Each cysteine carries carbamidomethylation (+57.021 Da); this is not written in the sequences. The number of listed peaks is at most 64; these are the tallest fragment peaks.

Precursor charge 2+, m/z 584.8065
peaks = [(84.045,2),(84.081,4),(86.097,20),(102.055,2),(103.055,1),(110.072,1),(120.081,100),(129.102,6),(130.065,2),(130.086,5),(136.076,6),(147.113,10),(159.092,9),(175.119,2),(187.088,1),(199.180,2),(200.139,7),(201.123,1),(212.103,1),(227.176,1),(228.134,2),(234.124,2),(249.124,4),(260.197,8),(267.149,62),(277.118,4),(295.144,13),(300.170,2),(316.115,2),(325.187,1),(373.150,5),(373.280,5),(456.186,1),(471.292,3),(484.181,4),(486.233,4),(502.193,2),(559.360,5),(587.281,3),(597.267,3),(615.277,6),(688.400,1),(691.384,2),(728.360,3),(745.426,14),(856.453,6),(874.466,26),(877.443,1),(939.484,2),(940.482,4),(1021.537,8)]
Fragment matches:
- y(1) +K, 147.113
- y(2) +I, 260.197
- y(3) +L, 373.280
- y(4) +W, 559.360
- y(5) +E, 688.400
- y(6) +G, 745.426
- y(7) +E, 874.466
- y(8) +F, 1021.537
- b(2) +FF, 295.144
- y(1)-18, 129.102
- y(1)-17, 130.086
- y(7)-18, 856.453
- a(2), 267.149
- int LI-28, 199.180
- int LI, 227.176
- int FE-28, 249.124
- int FE, 277.118
- int WL, 300.170
- int EGE, 316.115
- int GEW, 373.150
- int GEWL, 486.233
- int EGEW, 502.193
- E-18 immonium, 84.045
- K-17 immonium, 84.081
- L/I immonium, 86.097
- E immonium, 102.055
- F immonium, 120.081
- W immonium, 159.092
Candidate: FFEGEWLIK
Estimated confidence: 99%
Molecular formula: C59H81N11O14
Monoisotopic mass: 1167.5964 Da
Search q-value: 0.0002
Source protein: Basement membrane-specific heparan sulfate proteoglycan core protein (PSYICH_LOCUS13547, A0A9P0D2X8)
Order not shown by the fragments: none

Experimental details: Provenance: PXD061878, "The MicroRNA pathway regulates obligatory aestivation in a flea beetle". The specimen is from Psylliodes chrysocephalus. Conditions of this sample: material: whole body, adult females (pool of 4). Digested with trypsin. Fragmentation was carried out by HCD, with Q Exactive as the instrument.